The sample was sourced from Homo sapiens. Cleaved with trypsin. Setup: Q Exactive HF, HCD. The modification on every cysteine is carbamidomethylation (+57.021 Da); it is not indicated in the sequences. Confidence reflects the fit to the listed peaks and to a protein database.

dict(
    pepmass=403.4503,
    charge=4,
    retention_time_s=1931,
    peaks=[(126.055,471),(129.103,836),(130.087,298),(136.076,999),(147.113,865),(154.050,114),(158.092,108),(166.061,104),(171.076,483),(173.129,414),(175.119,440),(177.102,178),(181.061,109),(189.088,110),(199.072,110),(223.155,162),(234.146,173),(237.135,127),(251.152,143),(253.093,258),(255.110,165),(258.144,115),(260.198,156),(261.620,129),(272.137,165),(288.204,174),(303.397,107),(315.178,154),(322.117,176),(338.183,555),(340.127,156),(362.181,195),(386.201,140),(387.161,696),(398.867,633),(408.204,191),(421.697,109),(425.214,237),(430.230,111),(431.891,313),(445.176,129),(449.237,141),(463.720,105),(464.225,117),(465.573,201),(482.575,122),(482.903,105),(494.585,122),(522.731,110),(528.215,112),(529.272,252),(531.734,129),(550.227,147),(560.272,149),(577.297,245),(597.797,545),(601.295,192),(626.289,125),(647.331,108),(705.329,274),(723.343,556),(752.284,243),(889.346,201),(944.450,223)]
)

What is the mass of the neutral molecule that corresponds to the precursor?
Subtract 1.00728 from the m/z and multiply the result by 4: 1609.772 Da.

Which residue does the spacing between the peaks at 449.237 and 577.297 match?
A gap of 128.060 fits glutamine (Q), residue mass 128.059.

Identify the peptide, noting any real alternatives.
ESTVHIETHQNTSK
Estimated confidence: very high, 99%

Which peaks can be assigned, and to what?
129.103: y1-H2O
130.087: y1-NH3
147.113: y1
189.088: a2
199.072: b2-H2O
234.146: y2
338.183: TVH internal
398.867: y10^3
408.204: y7^2
425.214: STVH internal
431.891: y11^3
449.237: y4
463.720: y8-H2O^2
464.225: y8-H2O^2 iso1
465.573: y12^3
494.585: y13^3
529.272: y9^2
560.272: y5-NH3
577.297: y5
597.797: y10^2
647.331: y11^2
944.450: y8

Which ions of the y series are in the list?
y1, y2, y4, y5, y7, y8, y9, y10, y11, y12 and y13.

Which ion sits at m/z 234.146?
The ion y2 accounts for m/z 234.146: the last 2 residues (SK), charge 1+.

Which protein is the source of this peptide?
Ribosome quality control complex subunit NEMF (NEMF, O60524), residues 847 to 860.